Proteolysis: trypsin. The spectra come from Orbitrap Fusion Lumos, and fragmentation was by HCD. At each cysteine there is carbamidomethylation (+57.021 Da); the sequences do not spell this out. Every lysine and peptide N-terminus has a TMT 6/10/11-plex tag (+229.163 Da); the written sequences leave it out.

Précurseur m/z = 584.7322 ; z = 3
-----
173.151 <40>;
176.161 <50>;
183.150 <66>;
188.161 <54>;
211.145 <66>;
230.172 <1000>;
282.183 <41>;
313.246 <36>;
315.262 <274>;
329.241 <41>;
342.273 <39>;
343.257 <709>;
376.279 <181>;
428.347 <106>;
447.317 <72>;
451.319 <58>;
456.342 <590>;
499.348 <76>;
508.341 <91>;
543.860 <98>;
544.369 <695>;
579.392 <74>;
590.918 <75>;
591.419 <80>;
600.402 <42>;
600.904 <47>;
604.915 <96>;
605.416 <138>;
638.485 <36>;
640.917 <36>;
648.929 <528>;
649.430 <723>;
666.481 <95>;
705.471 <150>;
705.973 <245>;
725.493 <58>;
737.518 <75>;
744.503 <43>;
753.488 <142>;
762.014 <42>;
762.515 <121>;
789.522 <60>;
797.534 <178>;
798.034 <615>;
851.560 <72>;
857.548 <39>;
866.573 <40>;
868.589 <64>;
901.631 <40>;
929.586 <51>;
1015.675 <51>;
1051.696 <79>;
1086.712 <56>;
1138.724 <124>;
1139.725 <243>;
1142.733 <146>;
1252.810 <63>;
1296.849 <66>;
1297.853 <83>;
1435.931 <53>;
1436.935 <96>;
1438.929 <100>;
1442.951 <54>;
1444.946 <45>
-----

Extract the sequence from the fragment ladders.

The precursor is at m/z 584.7322, its charge is 3+, and its neutral mass is 1751.175 Da.

Here is the y series, read from the C-terminus and starting from water plus a proton (19.018):
y1 376.279: +357.261 = K(+229.16)
y2 447.317: +71.038 = A
y3 544.369: +97.052 = P
y4 901.631: +357.262 = K(+229.16)
y5 1015.675: +114.044 = N
y6 1086.712: +71.037 = A
y8 1296.849: +210.137 = a gap that may be L/I + P (this step gives no order)
From the final y ion to the whole peptide (MH+): 455.33 = a gap consistent with L/I + L/I, after taking off the terminal +229.16

For the b series, read from the N-terminus and start from a proton (1.007):
b1 343.257: +342.250 = L/I with the terminal +229.16
b2 456.342: +113.085 = L/I
b4 666.481: +210.139 = a gap that may be L/I + P (this step gives no order)
b5 737.518: +71.037 = A
b6 851.560: +114.042 = N

From these steps alone: LL[gap 210.139]ANKPAK. L = Leu or Ile.

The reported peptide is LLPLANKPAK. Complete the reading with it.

210.139: PL, 210.137 by calculation
Total: 1751.164 Da calculated, 1751.175 Da from the precursor.

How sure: almost certain
Explained peaks:
183.150 → internal LP-CO
211.145 → internal LP
230.172 → cleaved tag
282.183 → internal PLA
315.262 → a1+
343.257 → b1+
376.279 → y1+
428.347 → a2+
447.317 → y2+
451.319 → y4++
456.342 → b2+
508.341 → y5++
543.860 → y6++
544.369 → y3+
600.402 → y7++
600.904 → y7++ iso1
604.915 → b7++
605.416 → b7++ iso1
638.485 → a4+
648.929 → y8++
649.430 → y8++ iso1
666.481 → b4+
705.471 → y9++
705.973 → y9++ iso1
737.518 → b5+
753.488 → internal PLANK
851.560 → b6+
901.631 → y4+
1015.675 → y5+
1086.712 → y6+
1296.849 → y8+
1297.853 → y8+ iso1